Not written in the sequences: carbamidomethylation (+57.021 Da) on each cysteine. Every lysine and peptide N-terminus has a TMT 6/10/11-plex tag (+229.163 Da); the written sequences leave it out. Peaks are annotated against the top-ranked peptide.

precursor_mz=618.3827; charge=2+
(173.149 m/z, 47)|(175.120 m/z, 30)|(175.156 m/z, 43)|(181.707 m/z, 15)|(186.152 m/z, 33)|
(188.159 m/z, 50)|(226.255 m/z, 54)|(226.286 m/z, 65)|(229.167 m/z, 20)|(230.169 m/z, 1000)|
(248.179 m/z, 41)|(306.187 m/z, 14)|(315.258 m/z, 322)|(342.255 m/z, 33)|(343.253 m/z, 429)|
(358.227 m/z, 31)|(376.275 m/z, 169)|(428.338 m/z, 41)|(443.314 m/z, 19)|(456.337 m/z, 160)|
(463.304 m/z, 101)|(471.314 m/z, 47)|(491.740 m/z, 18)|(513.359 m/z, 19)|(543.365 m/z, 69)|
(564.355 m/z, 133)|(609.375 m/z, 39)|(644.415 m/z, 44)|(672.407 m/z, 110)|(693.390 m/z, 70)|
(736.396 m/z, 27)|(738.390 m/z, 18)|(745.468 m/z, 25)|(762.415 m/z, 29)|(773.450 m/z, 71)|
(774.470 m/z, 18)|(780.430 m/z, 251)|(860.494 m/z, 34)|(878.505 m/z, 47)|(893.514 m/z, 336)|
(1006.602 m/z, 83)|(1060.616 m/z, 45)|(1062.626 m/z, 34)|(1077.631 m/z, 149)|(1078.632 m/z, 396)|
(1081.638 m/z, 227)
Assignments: intact tag 230.169 | a1 315.258 | b1 343.253 | y1 376.275 | a2 428.338 | b2 456.337 | y2 463.304 | b3 543.365 | y3 564.355 | precursor-H2O++ 609.375 | a4 644.415 | b4 672.407 | y4 693.390 | a5 745.468 | y5-H2O 762.415 | b5 773.450 | y5 780.430 | b6 860.494 | y6 893.514
Peptide: IISETSK
Probability correct: 99%
Formula: C49[13C]8H100N10[15N]2O17; Calculated monoisotopic mass: 1234.7538 Da; Error: -2.4 ppm; Bond coverage: 6 of 6; Protein: Kinesin-like protein KIF20B (KIF20B, Q96Q89); Precursor neutral mass: 1234.751 Da

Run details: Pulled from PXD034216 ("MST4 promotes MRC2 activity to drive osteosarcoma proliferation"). The analysed material came from Homo sapiens. The sample: strain: SaOS-2; material: osteosarcoma cells; tmt mix: MST4 overexpression and empty vector control, three replicates each. The peptides come from proteins digested with trypsin. MS/MS on Orbitrap Fusion, fragmentation by HCD.